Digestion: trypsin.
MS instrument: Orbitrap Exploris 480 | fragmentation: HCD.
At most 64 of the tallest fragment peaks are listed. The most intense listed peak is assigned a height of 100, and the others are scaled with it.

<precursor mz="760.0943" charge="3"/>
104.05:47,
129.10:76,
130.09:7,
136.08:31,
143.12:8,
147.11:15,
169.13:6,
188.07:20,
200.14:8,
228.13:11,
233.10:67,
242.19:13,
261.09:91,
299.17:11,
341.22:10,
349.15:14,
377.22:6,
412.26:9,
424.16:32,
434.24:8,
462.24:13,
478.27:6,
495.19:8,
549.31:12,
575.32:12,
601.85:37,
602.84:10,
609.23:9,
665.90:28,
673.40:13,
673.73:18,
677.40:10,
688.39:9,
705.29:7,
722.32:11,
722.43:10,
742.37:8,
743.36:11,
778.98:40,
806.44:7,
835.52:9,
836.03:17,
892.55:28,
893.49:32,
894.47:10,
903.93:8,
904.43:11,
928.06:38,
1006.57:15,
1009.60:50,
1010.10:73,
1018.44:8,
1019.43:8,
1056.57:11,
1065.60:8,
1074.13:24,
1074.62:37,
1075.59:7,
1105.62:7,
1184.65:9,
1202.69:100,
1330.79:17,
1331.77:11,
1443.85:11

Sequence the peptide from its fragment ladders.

The precursor ion (m/z 760.0943, charge 3+) has a neutral mass of 2277.261 Da.

y series, read from the C-terminus, beginning at water plus a proton (19.018):
y1 147.11: +128.09 = K
y3 377.22: +230.11 = perhaps E + T, or M + V (order unknown)
y4 478.27: +101.05 = T
y5 549.31: +71.04 = A
y6 677.40: +128.09 = K
y7 806.44: +129.04 = E
y8 893.49: +87.05 = S
y9 1006.57: +113.08 = L/I
y10 1105.62: +99.05 = V
y11 1202.69: +97.07 = P
y12 1330.79: +128.10 = K
Gap between the last y ion and the whole peptide (MH+): 947.48 = a gap that this step does not resolve

b series | from N-terminus | start H+ (1.007):
b2 261.09: +260.08 = perhaps E + M (order unknown)
b3 424.16: +163.07 = Y
b4 495.19: +71.03 = A
b5 609.23: +114.04 = N
b6 722.32: +113.09 = L/I

Between the cleavages of b 722.32 and y 1330.79, by the precursor mass: 226.17 = tentatively L/I + L/I

Putting the steps together: <gap 260.08>YANL<gap 226.17>KPVLSEKAT<gap 230.11>K. This is not a full sequence. I and L are not distinguished.

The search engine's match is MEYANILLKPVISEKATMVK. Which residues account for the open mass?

Gap 260.08 -> ME (260.083)
Gap 226.17 -> LL (226.168)
Gap 230.11 -> MV (230.109)
Whole peptide: calculated 2277.248 Da, measured 2277.261.

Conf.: 99%
Labelled peaks: 1202.69: y11 | 261.09: b2 | 129.10: y1-H2O | 1010.10: y18^2+i | 233.10: a2 | 1009.60: y18^2 | 104.05: Imm-M | 778.98: y14^2 | 928.06: y17^2 | 601.85: y11^2 | 1074.62: y19^2+i | 893.49: y8 | 424.16: b3 | 136.08: Imm-Y | 892.55: y16^2 | 665.90: y12^2 | 1074.13: y19^2 | 1330.79: y12 | 147.11: y1 | 1006.57: y9 | 349.15: internal-YAN | 242.19: internal-LK | 462.24: internal-YANI | 549.31: y5 | 722.32: b6 | 1443.85: y13 | 228.13: internal-NI | 299.17: internal-ANI | 341.22: internal-NIL | 722.43: y13^2 | 677.40: y6 | 835.52: y15^2 | 412.26: internal-ANIL | 609.23: b5 | 495.19: b4 | 200.14: internal-KA | 1065.60: y19-NH3^2 | 130.09: y1-NH3 | 705.29: b6-NH3 | 806.44: y7 | 1105.62: y10 | 377.22: y3 | 478.27: y4